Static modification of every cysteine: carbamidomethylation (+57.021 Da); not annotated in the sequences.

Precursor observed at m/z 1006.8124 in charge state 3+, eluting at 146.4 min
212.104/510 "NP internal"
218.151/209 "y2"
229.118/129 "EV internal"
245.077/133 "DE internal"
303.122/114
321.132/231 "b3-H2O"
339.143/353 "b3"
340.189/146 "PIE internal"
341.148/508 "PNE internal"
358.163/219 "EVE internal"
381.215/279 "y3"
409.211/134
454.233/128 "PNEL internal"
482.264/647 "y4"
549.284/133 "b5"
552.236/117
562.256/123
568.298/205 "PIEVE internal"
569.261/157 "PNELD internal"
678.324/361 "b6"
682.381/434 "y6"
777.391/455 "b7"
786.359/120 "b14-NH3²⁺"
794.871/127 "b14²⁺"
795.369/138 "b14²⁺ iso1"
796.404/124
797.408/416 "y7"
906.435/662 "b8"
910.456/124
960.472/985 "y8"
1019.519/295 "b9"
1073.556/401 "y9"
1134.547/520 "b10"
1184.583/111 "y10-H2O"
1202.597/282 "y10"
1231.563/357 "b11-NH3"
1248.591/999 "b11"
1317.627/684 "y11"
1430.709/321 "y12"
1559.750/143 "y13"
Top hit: NSHPIEVEIDNPNELDEIYDSITYAK
Conf.: 99%
Molecular formula: C132H200N32O49; Measured neutral mass: 3017.415 Da

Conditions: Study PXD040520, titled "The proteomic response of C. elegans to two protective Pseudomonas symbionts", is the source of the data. Organism(s): Caenorhabditis elegans. Sample conditions: material: whole body; genotype: wild type; treatment: Pseudomonas lurida MYb11; time: 12 h post L4 (young adult); medium: peptone-free medium plates. Proteins were subjected to digestion with trypsin. Recorded with HCD fragmentation (instrument: Orbitrap Fusion Lumos).